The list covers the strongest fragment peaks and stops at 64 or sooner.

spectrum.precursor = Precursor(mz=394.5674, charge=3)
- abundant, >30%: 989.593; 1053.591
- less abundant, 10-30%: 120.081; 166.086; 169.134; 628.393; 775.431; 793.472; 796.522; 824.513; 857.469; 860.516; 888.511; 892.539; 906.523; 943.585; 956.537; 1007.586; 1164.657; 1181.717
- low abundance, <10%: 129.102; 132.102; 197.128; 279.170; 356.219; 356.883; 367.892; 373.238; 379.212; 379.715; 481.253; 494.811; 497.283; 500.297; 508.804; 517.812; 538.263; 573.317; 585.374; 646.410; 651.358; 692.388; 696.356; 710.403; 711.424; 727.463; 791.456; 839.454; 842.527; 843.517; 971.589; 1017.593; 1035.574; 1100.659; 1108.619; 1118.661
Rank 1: KPVFRKM[+15.9949]LF
Probability: 99%
Alternative assignments: none
Chemical formula: C57H92N14O11S | Theoretical neutral mass: 1180.6791 Da | Precursor mass error: +1.1 ppm | Bond coverage: 7 of 8 | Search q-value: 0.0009 | Protein: Transmembrane protein 126A (TMEM126A, Q9H061) | Position in protein: 153-161 | Precursor neutral mass: 1180.680 Da | Order taken from the database: K6-M7
Peak labels: {"120.081": "immonium F", "166.086": "y1", "279.170": "y2", "500.297": "b8-NH3++", "508.804": "b8++", "628.393": "b5", "710.403": "y5", "775.431": "internal PVFRKM[+15.9949]", "793.472": "y6-CH4SO", "857.469": "y6", "892.539": "y7-CH4SO", "956.537": "y7", "989.593": "y8-CH4SO", "1053.591": "y8"}

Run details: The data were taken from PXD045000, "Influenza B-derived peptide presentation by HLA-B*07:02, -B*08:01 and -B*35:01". The sample derives from Homo sapiens. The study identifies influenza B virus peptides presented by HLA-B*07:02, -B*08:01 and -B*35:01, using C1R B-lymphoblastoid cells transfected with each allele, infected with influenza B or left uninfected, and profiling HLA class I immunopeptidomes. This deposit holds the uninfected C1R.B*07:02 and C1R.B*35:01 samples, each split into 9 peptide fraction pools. Conditions of this sample: strain: C1R.B*07:02; material: B-lymphoblastoid cells; genotype: transfected with HLA-B*07:02; treatment: uninfected; extract: HLA class I peptides immunopurified with W6/32 antibody; fraction: pool 4. The workflow contained no protease digestion step. Acquisition instrument: Q Exactive.